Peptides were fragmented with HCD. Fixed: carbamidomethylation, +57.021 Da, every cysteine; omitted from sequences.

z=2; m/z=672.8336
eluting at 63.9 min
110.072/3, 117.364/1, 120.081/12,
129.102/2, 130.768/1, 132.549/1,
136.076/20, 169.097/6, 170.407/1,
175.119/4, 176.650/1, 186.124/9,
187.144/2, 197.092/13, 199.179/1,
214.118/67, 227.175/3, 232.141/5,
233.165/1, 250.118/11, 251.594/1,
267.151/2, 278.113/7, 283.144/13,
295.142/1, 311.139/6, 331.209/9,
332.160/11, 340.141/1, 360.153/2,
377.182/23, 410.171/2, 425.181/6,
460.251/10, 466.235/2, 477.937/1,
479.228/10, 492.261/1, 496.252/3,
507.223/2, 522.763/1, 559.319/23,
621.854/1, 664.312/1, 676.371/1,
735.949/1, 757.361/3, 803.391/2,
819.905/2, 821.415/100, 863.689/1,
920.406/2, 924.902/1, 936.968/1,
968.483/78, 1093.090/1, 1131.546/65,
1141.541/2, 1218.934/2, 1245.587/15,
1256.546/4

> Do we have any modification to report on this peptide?
No reportable modification.

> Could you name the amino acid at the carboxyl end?
Arginine (R).

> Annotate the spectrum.
y1 +R = 175.12; y2 +G = 232.14; y3 +V = 331.21; y4 +E = 460.25; y5 +V = 559.32; y7 +FD = 821.42; y8 +F = 968.48; y9 +Y = 1131.55; y10 +N = 1245.59; b2 +VN = 214.12; b3 +Y = 377.18; b2-NH3 = 197.09; b3-NH3 = 360.15; b4-NH3 = 507.22; a2 = 186.12; parent-NH3^2+ = 664.31; int. NY-CO = 250.12; int. FF-CO = 267.15; int. NY = 278.11; int. YF-CO = 283.14; int. FF = 295.14; int. YF = 311.14; int. FFD = 410.17; int. NYF = 425.18; imm. F = 120.08; imm. Y = 136.08

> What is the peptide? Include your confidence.
VNYFFDVEVGR (99%)

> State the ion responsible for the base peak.
That's y7 at m/z 821.415, in other words the last 7 residues (FDVEVGR), charge 1+.

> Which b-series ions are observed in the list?
b2 and b3.